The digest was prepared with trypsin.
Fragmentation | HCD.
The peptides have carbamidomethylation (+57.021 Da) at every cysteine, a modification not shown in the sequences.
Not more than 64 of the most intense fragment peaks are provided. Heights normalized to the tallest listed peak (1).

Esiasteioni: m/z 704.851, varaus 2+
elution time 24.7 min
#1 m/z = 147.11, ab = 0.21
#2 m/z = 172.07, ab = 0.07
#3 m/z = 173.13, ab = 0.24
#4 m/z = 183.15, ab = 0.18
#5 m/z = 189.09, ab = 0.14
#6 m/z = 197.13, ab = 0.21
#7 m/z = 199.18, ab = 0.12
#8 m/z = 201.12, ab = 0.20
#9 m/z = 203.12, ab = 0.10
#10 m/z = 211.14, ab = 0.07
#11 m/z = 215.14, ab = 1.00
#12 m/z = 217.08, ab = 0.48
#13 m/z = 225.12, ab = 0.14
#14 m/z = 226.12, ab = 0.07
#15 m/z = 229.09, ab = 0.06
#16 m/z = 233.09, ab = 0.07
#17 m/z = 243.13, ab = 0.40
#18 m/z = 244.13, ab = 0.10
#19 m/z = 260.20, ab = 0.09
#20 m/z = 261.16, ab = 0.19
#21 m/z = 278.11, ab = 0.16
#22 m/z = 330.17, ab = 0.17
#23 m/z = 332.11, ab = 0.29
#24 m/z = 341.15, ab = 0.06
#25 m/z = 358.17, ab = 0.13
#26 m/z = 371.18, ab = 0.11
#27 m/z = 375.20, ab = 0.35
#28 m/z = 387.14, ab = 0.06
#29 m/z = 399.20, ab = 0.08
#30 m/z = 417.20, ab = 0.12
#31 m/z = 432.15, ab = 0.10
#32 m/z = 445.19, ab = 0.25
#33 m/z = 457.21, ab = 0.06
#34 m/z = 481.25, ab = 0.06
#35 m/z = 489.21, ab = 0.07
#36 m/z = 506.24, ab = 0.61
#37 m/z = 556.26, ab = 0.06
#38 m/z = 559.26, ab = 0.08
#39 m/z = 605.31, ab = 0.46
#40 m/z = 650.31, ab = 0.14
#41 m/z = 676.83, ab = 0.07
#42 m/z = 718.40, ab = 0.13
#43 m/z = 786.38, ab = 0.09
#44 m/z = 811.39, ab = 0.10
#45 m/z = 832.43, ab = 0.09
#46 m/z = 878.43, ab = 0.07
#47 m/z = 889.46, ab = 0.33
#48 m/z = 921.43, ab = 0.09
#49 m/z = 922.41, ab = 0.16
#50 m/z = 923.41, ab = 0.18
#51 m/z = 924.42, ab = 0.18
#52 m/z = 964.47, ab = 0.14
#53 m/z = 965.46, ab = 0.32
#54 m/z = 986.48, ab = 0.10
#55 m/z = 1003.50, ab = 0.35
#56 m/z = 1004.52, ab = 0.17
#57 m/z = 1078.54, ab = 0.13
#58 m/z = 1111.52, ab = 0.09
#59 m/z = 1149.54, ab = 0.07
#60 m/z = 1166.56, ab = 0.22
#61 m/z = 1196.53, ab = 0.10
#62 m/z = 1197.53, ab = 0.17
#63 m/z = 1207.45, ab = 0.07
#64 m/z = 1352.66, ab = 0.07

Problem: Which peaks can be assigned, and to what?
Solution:
147.11	y1 +K
261.16	y2 +N
375.20	y3 +N
506.24	y4 +M
605.31	y5 +V
718.40	y6 +I
832.43	y7 +N
889.46	y8 +G
1003.50	y9 +N
1166.56	y10 +Y
243.13	b2 +EL
244.13	y2-17
358.17	y3-17
489.21	y4-17
986.48	y9-17
1149.54	y10-17
225.12	b2-18
559.26	b5-18
786.38	b7-18
215.14	a2
172.07	int NG
229.09	int NN
278.11	int YN
399.20	int NGNI

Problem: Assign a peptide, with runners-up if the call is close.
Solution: ELYNGNIVMNNK - 99%

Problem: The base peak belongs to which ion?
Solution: That's a2 at m/z 215.14, in other words the first 2 residues (EL), charge 1+, minus CO.

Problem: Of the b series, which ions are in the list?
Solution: b2.

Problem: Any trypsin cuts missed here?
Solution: Missed sites: 0.

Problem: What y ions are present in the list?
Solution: y1, y2, y3, y4, y5, y6, y7, y8, y9 and y10.